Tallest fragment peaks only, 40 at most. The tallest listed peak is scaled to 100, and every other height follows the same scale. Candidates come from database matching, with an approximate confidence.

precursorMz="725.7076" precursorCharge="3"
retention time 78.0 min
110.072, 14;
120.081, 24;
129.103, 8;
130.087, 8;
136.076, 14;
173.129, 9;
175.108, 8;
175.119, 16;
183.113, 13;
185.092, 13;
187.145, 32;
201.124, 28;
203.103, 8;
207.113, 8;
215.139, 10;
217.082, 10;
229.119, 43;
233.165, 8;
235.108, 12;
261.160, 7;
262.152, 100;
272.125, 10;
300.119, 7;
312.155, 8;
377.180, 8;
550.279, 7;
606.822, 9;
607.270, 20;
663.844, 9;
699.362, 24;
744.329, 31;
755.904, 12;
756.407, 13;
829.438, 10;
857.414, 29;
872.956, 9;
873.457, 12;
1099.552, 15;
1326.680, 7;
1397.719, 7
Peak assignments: 175.12 y1 +R, 262.15 y2 +S, 377.18 y3 +D, 607.27 y5 +TE, 744.33 y6 +H, 857.41 y7 +L, 1099.55 y8 +K(gg), 550.28 y8++, 606.82 y9++ +L, 1326.68 y10 +N, 663.84 y10++, 1397.72 y11 +A, 699.36 y11++, 755.90 y12++ +L, 829.44 y13++ +F, 872.96 y14++ +S, 229.12 b2 +ID, 312.16 b3-H2O, 201.12 a2, 175.11 int(TT-CO), 185.09 int(TT-H2O), 203.10 int(TT), 207.11 int(SF-CO), 217.08 int(DT), 233.17 int(FL-CO), 235.11 int(SF), 261.16 int(FL), 110.07 imm. H, 120.08 imm. F, 756.41 y12++ M+1, 873.46 y14++ M+1
Candidate: IDTTSFLANLK(gg)LHTEDSR, 99%
Modifications: a diglycine remnant of ubiquitin on K11; Molecular formula: C93H151N27O33; Calculated mass: 2174.0968 Da; Error: +1.9 ppm; Share of listed intensity explained: 83%; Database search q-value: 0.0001; Protein: Outer kinetochore KNL1 complex subunit KNL1 (KNL1, Q8NG31); Order not shown by the fragments: I1-D2, T14-E15

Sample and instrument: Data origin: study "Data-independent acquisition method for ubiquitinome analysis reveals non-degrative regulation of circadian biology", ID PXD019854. The biological material was derived from Homo sapiens. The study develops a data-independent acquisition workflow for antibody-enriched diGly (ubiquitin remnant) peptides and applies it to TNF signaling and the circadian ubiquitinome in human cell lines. Experimental condition: strain: U2OS; material: cells; treatment: MG132 (proteasome inhibitor); dose: 10 µM; time: 4 h; medium: DMEM with 10% fetal bovine serum; extract: diGly (K-ε-GG) antibody enrichment; fraction: pool P2. The digestion used trypsin. Instrument: Q Exactive, HCD.